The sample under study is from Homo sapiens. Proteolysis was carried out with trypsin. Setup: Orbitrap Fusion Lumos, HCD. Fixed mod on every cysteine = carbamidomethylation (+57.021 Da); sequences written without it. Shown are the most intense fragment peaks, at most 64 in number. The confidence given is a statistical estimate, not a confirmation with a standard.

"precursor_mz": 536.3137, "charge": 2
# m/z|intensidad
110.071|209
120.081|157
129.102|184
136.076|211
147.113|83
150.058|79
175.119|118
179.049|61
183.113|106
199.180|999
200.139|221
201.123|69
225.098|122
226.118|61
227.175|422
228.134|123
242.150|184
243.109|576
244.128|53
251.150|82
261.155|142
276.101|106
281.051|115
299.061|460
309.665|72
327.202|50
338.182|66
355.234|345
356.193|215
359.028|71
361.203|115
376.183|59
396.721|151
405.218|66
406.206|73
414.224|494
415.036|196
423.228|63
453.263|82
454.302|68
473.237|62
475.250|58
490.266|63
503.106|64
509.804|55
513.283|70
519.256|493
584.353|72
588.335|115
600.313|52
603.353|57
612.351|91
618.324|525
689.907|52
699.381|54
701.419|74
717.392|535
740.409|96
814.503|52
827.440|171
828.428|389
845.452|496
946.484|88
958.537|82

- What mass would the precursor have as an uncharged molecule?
  In daltons, 1070.613, from (m/z − 1.00728) × 2.

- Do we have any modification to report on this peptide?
  No modifications to list.

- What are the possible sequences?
  LLQVVYLHS (99%)

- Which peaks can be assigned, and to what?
  243.109 y2
356.193 y3
519.256 y4
618.324 y5
309.665 y5(2+)
717.392 y6
845.452 y7
423.228 y7(2+)
958.537 y8
227.175 b2
355.234 b3
454.302 b4
225.098 y2-H2O
338.182 y3-H2O
600.313 y5-H2O
699.381 y6-H2O
827.440 y7-H2O
828.428 y7-NH3
414.224 y7-H2O(2+)
199.180 a2
200.139 internal QV-CO
228.134 internal QV
242.150 internal LQ
251.150 internal LH
327.202 internal QVV
490.266 internal QVVY
513.283 internal VYLH
110.071 H immonium
136.076 Y immonium

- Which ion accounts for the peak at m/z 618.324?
  The peak at m/z 618.324 is assigned to y5, which represents the last 5 residues (VYLHS), charge 1+.